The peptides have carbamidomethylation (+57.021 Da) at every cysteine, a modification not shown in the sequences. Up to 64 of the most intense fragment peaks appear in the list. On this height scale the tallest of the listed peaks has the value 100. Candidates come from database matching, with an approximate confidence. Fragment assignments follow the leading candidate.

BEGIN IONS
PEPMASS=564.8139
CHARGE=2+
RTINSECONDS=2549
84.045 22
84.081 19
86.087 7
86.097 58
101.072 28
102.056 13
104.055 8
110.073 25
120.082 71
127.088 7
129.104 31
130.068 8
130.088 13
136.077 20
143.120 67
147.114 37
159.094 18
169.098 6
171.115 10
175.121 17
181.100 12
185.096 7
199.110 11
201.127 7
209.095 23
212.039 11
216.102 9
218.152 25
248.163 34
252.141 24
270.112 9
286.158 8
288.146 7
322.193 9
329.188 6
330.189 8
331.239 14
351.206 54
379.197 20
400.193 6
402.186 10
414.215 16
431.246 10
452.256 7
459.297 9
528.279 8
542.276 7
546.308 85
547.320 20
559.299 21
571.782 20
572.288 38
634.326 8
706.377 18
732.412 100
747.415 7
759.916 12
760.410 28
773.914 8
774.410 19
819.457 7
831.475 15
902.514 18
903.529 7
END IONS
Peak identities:
| m/z | ion |
|---|---|
| 84.05 | immonium E-H2O |
| 84.08 | immonium K-NH3 |
| 86.10 | immonium L/I |
| 101.07 | immonium Q |
| 102.06 | a1 |
| 129.10 | y1-H2O |
| 130.09 | y1-NH3 |
| 147.11 | y1 |
| 159.09 | immonium W |
| 199.11 | a2 |
| 201.13 | y2-NH3 |
| 209.10 | b2-H2O |
| 218.15 | y2 |
| 331.24 | y3 |
| 459.30 | y4 |
| 732.41 | y6 |
| 831.48 | y7 |
| 902.51 | y8 |
Rank 1: EPAVWSQLAK
Confidence: 99%
Bond coverage: 7 of 9 | Species: Homo sapiens | Precursor neutral mass: 1127.613 Da | Peptide ends: one end was not made by the enzyme

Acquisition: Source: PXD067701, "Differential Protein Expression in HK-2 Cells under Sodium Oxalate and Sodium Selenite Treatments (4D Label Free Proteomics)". The sample comes from Homo sapiens. Recorded for this sample: strain: HK-2; material: cells. Enzyme: trypsin. MS instrument: Q Exactive | fragmentation: HCD.